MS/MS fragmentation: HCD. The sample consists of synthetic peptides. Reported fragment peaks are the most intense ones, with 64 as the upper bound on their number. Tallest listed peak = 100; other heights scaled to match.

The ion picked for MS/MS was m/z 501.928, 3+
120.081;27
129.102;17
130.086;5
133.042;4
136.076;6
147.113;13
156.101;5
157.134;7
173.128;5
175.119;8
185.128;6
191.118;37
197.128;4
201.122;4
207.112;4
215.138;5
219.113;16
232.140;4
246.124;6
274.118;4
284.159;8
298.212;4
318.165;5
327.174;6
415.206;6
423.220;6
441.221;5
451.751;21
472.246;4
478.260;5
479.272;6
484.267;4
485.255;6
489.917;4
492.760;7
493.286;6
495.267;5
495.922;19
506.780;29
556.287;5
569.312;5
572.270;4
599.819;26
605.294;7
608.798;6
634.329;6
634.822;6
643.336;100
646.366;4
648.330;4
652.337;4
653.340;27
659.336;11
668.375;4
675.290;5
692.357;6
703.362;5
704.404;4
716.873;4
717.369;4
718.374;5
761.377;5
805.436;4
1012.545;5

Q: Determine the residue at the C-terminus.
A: Arginine, R.

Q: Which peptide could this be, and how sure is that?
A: AFSWGSSLVKHER
Confidence: very strong, 99%

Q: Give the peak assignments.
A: 120.081 [imm F]; 173.128 [internal-SL-CO]; 175.119 [y1]; 191.118 [a2]; 201.122 [internal-SL]; 219.113 [b2]; 246.124 [internal-SW-CO]; 274.118 [internal-SW]; 441.221 [y3]; 495.922 [precursor-H2O+++]; 506.780 [y9++]; 569.312 [y4]; 599.819 [y10++]; 634.329 [y11-H2O++]; 634.822 [y11-NH3++]; 643.336 [y11++]; 668.375 [y5]; 716.873 [y12++]; 717.369 [y12++ 13C]; 1012.545 [y9]

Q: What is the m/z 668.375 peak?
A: The ion at m/z 668.375 is y5, corresponding to the last 5 residues (VKHER), charge 1+.

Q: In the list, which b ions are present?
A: b2.

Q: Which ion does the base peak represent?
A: What appears at m/z 643.336 is y11++, namely the last 11 residues (SWGSSLVKHER), charge 2+.

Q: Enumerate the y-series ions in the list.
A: y1, y3, y4, y5, y9, y10, y11 and y12.